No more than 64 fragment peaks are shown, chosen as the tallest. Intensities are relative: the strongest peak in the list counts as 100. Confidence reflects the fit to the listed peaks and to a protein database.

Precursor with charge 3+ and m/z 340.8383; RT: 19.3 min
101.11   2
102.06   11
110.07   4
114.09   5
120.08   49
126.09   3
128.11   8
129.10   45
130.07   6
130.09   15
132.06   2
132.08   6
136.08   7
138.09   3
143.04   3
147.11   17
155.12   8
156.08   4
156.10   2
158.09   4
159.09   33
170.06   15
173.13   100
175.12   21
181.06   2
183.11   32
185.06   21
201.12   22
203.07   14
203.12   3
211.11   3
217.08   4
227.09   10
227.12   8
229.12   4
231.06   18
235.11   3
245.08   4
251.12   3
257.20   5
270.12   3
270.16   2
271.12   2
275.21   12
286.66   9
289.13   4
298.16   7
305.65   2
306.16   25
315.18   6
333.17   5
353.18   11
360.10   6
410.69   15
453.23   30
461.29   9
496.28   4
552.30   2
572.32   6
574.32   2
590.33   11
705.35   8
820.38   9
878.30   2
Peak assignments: 101.11 [K immonium]; 102.06 [E immonium]; 129.10 [y1-H2O+]; 130.09 [y1-NH3+]; 147.11 [y1+]; 159.09 [W immonium]; 173.13 [a2+]; 183.11 [b2-H2O+]; 201.12 [b2+]; 203.07 [internal DD-CO]; 217.08 [internal DE-CO]; 229.12 [internal LD]; 231.06 [internal DD]; 245.08 [internal DE]; 257.20 [y2-H2O+]; 275.21 [y2+]; 286.66 [y4-H2O++]; 315.18 [internal WK]; 353.18 [y5++]; 360.10 [internal DDE]; 410.69 [y6++]; 461.29 [y3+]; 572.32 [y4-H2O+]; 590.33 [y4+]; 705.35 [y5+]; 820.38 [y6+]
Ranking:
  SLDDEWKK, 0.99
Backbone bonds with an ion: 6 of 7 | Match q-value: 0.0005 | Order not shown by the fragments: S1-L2

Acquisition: Proteins were digested with trypsin. How were the spectra acquired? On Q Exactive HF, using HCD.